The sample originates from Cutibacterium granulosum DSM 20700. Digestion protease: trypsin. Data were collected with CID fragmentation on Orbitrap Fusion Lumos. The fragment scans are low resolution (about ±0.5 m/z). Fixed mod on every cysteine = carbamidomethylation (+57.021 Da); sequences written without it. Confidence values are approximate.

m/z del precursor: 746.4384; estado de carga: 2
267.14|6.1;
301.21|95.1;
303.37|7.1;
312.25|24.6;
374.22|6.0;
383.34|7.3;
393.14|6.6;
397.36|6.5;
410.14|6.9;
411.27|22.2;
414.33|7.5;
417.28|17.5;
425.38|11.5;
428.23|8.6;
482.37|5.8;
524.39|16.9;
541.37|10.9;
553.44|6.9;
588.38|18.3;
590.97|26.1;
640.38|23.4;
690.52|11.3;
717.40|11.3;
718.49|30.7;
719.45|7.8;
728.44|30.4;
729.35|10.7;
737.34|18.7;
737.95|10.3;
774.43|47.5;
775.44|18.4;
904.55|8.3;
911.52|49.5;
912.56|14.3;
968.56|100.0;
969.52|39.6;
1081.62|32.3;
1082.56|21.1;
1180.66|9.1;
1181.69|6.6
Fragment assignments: 303.37 y3, 374.22 y4, 588.38 y6, 717.40 y7, 774.43 y8, 911.52 y9, 968.56 y10, 1081.62 y11, 541.37 y11++, 1180.66 y12, 590.97 y12++, 640.38 y13++, 312.25 b3, 411.27 b4, 524.39 b5, 718.49 b7, 904.55 b9, 383.34 a4, 553.44 a6, 690.52 a7, 737.34 parent-H2O++, 719.45 b7 M+1, 912.56 y9 M+1, 969.52 y10 M+1, 1082.56 y11 M+1, 1181.69 y12 M+1
Candidate: VLVVLGHGETLAGAR (prob. 99%)
Mods: none; Formula: C66H114N20O19; Precursor mass error: +3.6 ppm; Bond coverage: 10 of 14; Protein match: Phosphoribosylamine--glycine ligase (purD, U1EYA3); Precursor neutral mass: 1490.862 Da